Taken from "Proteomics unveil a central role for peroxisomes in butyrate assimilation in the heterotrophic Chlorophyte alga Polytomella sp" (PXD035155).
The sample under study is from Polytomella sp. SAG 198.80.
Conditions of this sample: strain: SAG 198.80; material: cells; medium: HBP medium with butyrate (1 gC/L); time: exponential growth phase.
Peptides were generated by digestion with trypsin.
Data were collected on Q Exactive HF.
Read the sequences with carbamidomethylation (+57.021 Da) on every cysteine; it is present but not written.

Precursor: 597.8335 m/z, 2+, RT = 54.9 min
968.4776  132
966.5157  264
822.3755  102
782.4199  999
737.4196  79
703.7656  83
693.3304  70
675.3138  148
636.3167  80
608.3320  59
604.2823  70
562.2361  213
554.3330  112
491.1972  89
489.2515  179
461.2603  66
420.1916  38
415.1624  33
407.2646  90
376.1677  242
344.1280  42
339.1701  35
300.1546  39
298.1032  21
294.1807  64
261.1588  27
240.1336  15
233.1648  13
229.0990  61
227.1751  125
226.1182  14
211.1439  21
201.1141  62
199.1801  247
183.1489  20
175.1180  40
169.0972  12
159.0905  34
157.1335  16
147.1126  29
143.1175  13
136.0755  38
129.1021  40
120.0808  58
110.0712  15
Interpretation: ILADPMFLFK [confident, 99%]
Bond coverage: 6 of 9
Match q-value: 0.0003
Order taken from the database: A3-D4, P5-M6
Fragment matches: 147.11: y1 +K, 294.18: y2 +F, 407.26: y3 +L, 554.33: y4 +F, 782.42: y6 +PM, 227.18: b2 +IL, 129.10: y1-H2O, 199.18: a2, 229.10: internal PM, 233.16: internal FL-CO, 261.16: internal FL, 300.15: internal LAD, 344.13: internal DPM, 376.17: internal PMF, 415.16: internal ADPM, 489.25: internal PMFL, 491.20: internal DPMF, 636.32: internal PMFLF, 120.08: imm F